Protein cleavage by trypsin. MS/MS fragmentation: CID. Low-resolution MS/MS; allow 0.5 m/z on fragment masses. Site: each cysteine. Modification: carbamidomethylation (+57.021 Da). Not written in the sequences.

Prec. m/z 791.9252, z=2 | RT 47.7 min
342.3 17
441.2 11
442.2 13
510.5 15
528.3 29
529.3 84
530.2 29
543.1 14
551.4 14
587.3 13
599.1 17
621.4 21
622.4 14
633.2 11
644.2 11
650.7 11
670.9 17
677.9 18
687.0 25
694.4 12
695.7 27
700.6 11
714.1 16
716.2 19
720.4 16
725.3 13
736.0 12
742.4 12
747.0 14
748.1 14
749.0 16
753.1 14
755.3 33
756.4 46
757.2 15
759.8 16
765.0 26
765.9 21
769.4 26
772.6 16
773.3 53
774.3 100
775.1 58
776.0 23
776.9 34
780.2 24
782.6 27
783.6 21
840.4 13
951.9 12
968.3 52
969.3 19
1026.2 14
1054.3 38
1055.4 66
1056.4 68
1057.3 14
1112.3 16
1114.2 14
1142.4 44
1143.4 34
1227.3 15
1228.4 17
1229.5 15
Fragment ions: b3 (342.3) | b4 (441.2) | b5 or y10(2+) (528.3) | y5 (529.3) | y5 13C (530.2) | y12(2+) (621.4) | y13(2+) (677.9) | b10 (1054.3) | y10 (1055.4) | y11 (1142.4) | y11 13C (1143.4)
Call: IDIVSPNSEVPVSAR - 0.90
Precursor error: -0.2 ppm | Cleavages seen: 5 of 14 | Neutral mass: 1581.836 Da | Order taken from the database: I1-D2, P6-V10, P11-R15